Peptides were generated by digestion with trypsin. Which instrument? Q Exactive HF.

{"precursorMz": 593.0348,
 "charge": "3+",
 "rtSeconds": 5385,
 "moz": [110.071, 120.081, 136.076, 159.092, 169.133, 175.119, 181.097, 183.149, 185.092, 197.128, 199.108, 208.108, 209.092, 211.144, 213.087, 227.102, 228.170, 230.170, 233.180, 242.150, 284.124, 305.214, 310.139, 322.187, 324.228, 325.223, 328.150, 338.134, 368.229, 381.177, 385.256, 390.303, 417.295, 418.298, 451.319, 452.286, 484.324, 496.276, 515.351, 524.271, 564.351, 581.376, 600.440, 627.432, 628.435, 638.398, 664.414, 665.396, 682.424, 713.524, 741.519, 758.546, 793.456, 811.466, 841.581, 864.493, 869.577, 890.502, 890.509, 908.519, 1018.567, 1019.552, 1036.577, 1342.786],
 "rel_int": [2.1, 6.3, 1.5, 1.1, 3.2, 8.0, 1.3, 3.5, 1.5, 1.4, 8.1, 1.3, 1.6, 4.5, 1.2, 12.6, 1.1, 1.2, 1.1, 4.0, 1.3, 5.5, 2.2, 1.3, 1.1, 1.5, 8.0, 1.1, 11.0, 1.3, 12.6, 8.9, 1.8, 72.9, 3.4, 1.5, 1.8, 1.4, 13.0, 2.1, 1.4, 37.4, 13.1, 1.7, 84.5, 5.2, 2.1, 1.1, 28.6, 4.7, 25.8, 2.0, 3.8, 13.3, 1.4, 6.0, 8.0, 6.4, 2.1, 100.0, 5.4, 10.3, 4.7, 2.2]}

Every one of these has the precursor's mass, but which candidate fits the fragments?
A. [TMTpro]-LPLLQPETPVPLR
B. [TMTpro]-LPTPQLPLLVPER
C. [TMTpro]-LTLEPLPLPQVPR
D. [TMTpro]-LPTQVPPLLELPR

A

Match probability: 0.99
Interpreted peaks: 169.133 = int(PV-CO), 175.119 = y(1)+, 181.097 = int(TP-H2O), 183.149 = int(PL-CO), 197.128 = int(PV), 199.108 = int(TP), 209.092 = int(PE-H2O), 211.144 = int(PL), 227.102 = int(PE), 242.150 = int(LQ), 305.214 = tag ion, 310.139 = int(PET-H2O), 324.228 = int(PLL), 328.150 = int(PET), 368.229 = y(3)-NH3+, 385.256 = y(3)+, 390.303 = a(1)+, 418.298 = b(1)+, 452.286 = int(PLLQ), 484.324 = y(4)+, 515.351 = b(2)+, 524.271 = int(PETPV), 564.351 = y(5)-NH3+, 581.376 = y(5)+, 600.440 = a(3)+, 628.435 = b(3)+, 664.414 = y(6)-H2O+, 665.396 = y(6)-NH3+, 682.424 = y(6)+, 713.524 = a(4)+, 741.519 = b(4)+, 793.456 = y(7)-H2O+, 811.466 = y(7)+, 841.581 = a(5)+, 869.577 = b(5)+, 890.509 = y(8)-H2O+, 908.519 = y(8)+, 1018.567 = y(9)-H2O+, 1019.552 = y(9)-NH3+, 1036.577 = y(9)+